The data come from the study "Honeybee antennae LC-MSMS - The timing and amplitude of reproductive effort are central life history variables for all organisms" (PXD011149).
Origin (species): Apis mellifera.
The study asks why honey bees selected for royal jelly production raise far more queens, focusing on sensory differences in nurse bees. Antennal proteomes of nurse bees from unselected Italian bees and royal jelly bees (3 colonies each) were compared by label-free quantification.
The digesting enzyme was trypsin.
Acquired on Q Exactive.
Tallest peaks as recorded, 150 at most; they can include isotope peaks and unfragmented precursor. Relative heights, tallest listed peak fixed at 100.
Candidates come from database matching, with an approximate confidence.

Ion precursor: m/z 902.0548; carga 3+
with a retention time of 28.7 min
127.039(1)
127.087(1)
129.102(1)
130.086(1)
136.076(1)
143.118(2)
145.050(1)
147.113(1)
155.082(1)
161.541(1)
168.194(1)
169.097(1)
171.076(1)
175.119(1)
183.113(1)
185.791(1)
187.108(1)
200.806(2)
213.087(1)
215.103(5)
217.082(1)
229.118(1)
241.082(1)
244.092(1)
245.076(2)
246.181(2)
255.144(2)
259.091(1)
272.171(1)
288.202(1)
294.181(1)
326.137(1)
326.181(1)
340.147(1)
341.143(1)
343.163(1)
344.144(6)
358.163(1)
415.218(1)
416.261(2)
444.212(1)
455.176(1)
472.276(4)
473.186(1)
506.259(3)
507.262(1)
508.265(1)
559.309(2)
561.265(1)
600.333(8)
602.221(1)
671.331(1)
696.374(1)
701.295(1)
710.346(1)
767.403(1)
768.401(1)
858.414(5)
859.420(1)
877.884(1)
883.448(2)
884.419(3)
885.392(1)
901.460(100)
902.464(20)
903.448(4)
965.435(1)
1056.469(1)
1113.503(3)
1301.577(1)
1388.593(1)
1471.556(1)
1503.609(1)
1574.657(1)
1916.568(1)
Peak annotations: 344.144 b3, 215.103 b2, 472.276 y4, 1113.503 y11, 559.309 y5, 246.181 y2, 1301.577 y13, 767.403 y7, 1574.657 y16, 1388.593 y14, 473.186 internal-DEVE, 696.374 y6, 326.137 b3-H2O, 129.102 y1-H2O, 701.295 b6, 187.108 a2, 130.086 y1-NH3, 147.113 y1, 343.163 internal-VDQ, 768.401 y7 13C
Interpretation: VDEVEEVDQSADSGMGSSDAHSPEVK
Confidence: 98%
Modified residues: none
Chemical formula: C108H170N30O49S
Matched intensity: 15%
Bond coverage: 13 of 25
Protein match: Mitochondrial import receptor subunit TOM22 homolog (409500, A0A7M7R654)
Neutral mass: 2703.143 Da
Order not fixed by the main ion series: V1-D2, V4-E6, V7-S10, A11-D12, G14-M15, G16-D19, P23-E24